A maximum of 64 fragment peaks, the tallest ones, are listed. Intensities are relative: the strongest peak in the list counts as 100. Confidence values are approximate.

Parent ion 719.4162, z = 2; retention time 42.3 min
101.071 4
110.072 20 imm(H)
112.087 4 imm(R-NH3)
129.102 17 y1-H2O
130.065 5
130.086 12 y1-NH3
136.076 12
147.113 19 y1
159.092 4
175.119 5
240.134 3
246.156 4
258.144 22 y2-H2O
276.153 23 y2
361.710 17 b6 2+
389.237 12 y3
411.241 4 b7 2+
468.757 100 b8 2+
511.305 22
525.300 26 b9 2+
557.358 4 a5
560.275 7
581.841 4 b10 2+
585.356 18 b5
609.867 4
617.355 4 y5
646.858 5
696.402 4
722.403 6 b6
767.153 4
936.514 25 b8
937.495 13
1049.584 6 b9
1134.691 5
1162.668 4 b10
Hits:
1. RMLLAHVDLIEK, 0.99
Formula: C64H112N18O17S
Theoretical neutral mass: 1436.8174 Da
Precursor error: +0.3 ppm
Intensity explained: 78%
Cleavages seen: 7 of 11
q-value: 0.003
Source protein: DNA-directed RNA polymerases I, II, and III subunit RPABC5 (POLR2L, P62875)
Residues: 47-58
Measured neutral mass: 1436.818 Da

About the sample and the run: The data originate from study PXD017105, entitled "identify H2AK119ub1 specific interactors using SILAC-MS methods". Species of origin: Homo sapiens. Conditions of this sample: strain: HEK293T; material: nuclear extract pull-down; extract: mononucleosome pull-down, in-gel digest; bait: H2AK119ub1 mononucleosome and unmodified H2A mononucleosome mixed. Proteins were cut into peptides with trypsin. MS2 spectra: HCD, acquired on Q Exactive.